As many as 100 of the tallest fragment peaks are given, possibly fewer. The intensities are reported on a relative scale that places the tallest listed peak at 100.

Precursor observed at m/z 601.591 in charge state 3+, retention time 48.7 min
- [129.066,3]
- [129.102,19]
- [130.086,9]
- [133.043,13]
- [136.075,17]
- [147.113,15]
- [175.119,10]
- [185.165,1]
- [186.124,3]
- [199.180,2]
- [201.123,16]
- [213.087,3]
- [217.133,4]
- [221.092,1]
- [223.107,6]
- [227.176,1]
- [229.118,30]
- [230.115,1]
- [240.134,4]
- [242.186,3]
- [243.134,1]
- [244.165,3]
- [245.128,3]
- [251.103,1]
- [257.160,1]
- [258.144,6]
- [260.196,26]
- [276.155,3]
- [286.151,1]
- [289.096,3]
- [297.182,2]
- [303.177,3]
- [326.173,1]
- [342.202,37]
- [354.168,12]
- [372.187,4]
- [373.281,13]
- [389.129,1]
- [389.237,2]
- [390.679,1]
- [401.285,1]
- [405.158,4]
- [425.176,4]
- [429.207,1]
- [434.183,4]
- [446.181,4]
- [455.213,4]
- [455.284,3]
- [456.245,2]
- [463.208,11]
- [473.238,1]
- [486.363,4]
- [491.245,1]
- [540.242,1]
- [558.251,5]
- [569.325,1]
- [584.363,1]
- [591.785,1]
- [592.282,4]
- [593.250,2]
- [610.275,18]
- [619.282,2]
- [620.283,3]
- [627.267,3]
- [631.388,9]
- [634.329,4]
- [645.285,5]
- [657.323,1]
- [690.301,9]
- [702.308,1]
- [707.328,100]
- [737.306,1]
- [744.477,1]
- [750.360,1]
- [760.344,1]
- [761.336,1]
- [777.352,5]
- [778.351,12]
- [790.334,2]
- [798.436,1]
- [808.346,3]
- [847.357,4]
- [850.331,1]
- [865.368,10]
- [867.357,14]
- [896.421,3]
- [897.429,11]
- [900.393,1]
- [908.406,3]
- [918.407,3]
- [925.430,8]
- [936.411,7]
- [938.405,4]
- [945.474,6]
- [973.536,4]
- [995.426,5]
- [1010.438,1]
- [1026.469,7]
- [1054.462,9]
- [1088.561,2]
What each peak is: 129.066 (b_2), 133.043 (imm. C(cam)), 136.075 (imm. Y), 175.119 (y_1), 186.124 (internal GK), 217.133 (internal PF-CO), 221.092 (internal YG), 223.107 (internal SY-CO), 240.134 (b_3-NH3), 245.128 (internal PF), 251.103 (internal SY), 257.160 (b_3), 286.151 (y_2-NH3), 289.096 (internal C[Carbamidomethyl]Q), 303.177 (y_2), 354.168 (y_5 2+), 372.187 (b_4), 389.129 (internal DGES), 405.158 (internal C[Carbamidomethyl]PF), 429.207 (b_5), 434.183 (y_6 2+), 446.181 (y_3-NH3), 463.208 (y_3), 540.242 (b_6-H2O), 558.251 (b_6), 593.250 (y_4-NH3), 610.275 (y_4), 627.267 (b_7-H2O), 645.285 (b_7), 690.301 (y_5-NH3), 707.328 (y_5), 790.334 (b_8-H2O), 808.346 (b_8), 847.357 (b_9-H2O), 850.331 (y_6-NH3), 865.368 (b_9), 867.357 (y_6), 908.406 (a_10), 936.411 (b_10), 938.405 (y_7), 995.426 (y_8)
Top hit: AGKDGESYGAC[Carbamidomethyl]PFC[Carbamidomethyl]QR
Est. probability: 0.99
Molecular formula: C74H111N23O26S2; Theoretical neutral mass: 1801.7512 Da; Share of listed intensity explained: 49%; Bond coverage: 14 of 15; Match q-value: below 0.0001; From protein: CLIC2 (MEDL_40750, A0A8S3T1F6); Residues: 19-34; Neutral mass: 1801.751 Da; Order not shown by the fragments: A1-G2

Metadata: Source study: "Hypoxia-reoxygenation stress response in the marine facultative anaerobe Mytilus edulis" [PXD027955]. Sample source (organism): Mytilus edulis. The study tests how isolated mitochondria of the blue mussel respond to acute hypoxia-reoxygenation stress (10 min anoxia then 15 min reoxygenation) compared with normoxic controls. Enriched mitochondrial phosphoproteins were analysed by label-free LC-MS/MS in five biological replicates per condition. Experimental condition: material: digestive gland mitochondria; extract: phosphoprotein enrichment; treatment: hypoxia-reoxygenation (10 min anoxia, 15 min reoxygenation). Digest: trypsin. Recorded on Q Exactive.